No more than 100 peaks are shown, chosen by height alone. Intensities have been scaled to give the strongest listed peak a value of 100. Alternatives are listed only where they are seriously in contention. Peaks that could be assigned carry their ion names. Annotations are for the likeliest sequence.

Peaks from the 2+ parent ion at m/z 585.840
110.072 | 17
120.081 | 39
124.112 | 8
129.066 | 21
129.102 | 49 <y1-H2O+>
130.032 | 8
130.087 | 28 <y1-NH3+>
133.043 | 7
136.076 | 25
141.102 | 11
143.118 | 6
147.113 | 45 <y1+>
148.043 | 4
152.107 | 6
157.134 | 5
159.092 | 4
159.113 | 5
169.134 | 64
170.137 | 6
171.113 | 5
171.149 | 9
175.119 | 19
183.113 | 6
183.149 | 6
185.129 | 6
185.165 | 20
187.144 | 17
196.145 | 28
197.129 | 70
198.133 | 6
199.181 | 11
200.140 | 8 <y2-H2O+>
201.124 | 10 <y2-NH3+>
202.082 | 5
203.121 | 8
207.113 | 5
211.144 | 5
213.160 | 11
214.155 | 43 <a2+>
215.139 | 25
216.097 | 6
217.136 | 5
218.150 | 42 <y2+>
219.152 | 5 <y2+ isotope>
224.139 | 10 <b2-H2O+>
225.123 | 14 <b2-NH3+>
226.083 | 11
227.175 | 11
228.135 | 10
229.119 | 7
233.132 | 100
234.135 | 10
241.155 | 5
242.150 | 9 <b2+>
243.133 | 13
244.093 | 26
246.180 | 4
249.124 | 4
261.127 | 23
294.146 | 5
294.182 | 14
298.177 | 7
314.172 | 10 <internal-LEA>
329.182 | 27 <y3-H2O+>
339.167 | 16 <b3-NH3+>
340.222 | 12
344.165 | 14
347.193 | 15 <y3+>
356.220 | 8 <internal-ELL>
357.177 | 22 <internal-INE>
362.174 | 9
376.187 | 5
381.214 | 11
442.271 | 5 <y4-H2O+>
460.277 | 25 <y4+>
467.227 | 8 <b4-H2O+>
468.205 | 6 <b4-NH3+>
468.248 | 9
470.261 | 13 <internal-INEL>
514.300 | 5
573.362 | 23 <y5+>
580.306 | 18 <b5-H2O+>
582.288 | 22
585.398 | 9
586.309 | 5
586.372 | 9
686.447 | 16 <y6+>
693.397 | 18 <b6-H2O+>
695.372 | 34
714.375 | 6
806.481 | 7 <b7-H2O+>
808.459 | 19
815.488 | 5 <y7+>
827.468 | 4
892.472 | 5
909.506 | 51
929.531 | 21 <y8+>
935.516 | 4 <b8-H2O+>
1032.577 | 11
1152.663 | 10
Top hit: QINELLLEAK
Conf.: almost certain, 99%
Close rivals: none close
Mods: none
Monoisotopic mass: 1169.6656 Da
Cleavages seen: 8 of 9
Order not shown by the fragments: Q1-I2

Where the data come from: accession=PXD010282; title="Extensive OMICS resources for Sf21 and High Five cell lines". The study covers Spodoptera frugiperda and Trichoplusia ni. Sample details: strain: Sf21; material: cells; extract: tryptic peptides, high pH reversed-phase prefractionated; method: MaxQuant Andromeda peak list, HCD FTMS. The digesting enzyme was trypsin. These are deconvoluted peaks, so an ion of higher charge, the precursor included, can appear at its 1+ m/z.